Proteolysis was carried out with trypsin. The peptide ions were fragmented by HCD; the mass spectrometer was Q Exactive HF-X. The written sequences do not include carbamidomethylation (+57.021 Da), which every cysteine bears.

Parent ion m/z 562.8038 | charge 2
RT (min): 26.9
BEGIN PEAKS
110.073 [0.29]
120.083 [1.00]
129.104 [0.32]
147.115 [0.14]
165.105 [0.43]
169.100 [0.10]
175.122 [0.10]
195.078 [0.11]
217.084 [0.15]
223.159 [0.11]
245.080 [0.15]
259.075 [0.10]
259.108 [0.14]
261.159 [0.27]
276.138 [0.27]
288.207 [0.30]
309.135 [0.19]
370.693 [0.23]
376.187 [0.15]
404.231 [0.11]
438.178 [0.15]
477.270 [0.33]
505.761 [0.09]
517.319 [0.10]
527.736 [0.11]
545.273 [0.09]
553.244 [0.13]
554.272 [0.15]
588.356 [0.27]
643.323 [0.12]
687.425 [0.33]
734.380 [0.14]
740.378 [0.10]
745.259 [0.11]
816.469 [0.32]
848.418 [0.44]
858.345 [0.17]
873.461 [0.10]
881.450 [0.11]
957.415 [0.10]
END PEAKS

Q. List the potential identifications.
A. {"NGHEVAIATGR": 0.99}

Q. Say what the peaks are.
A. 175.122 y1; 404.231 y4; 517.319 y5; 588.356 y6; 687.425 y7; 816.469 y8; 477.270 y9++; 309.135 b3; 438.178 b4; 110.073 imm. H